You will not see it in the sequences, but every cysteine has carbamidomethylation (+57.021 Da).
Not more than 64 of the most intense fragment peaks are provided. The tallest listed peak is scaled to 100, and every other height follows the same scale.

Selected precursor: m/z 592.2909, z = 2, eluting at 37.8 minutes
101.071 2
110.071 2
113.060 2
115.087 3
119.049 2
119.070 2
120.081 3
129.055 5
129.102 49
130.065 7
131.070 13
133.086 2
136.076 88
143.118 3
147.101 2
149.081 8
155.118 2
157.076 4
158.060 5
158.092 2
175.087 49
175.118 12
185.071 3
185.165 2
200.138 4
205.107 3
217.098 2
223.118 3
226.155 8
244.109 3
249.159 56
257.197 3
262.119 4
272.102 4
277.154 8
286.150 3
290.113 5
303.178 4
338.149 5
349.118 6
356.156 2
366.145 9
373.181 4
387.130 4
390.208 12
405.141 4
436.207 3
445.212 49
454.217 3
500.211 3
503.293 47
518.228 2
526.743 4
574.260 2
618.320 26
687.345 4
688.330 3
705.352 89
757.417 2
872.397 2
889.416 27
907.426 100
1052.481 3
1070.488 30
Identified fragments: 175.118: y1 +R; 303.178: y2 +Q; 390.208: y3 +S; 503.293: y4 +L; 618.320: y5 +D; 705.352: y6 +S; 907.426: y7 +W[Oxidation]; 454.217: y7^2; 1070.488: y8 +Y; 277.154: b2 +IY; 158.092: y1-NH3; 286.150: y2-NH3; 373.181: y3-NH3; 687.345: y6-H2O; 688.330: y6-NH3; 889.416: y7-H2O; 445.212: y7-H2O^2; 1052.481: y8-H2O; 526.743: y8-H2O^2; 249.159: a2; 262.119: int. W[Oxidation]S-CO; 272.102: int. W[Oxidation]S-H2O; 290.113: int. W[Oxidation]S; 338.149: int. YW[Oxidation]-CO; 366.145: int. YW[Oxidation]; 387.130: int. W[Oxidation]SD-H2O; 405.141: int. W[Oxidation]SD; 518.228: int. W[Oxidation]SDL; 101.071: imm(Q); 136.076: imm(Y)
ID: IYW[Oxidation]SDLSQR
How sure: good, 90%
Formula: C53H78N14O17
Theoretical neutral mass: 1182.5669 Da
Precursor mass error: +0.3 ppm
Backbone bonds with an ion: 8 of 8
From protein: Low-density lipoprotein receptor (LDLR, P01130)
Position in protein: 441-449
Protein's organism: Homo sapiens
Stretches of unproven order: none

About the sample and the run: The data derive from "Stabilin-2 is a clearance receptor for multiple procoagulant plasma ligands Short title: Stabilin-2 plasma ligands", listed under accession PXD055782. Species sampled: Homo sapiens. The sample: material: cultured cells incubated with human plasma; treatment: human plasma and biotin (TurboID proximity labeling); extract: streptavidin pull-down of biotinylated proteins. Proteins were proteolysed with trypsin. Instrument and fragmentation method: Q Exactive, HCD.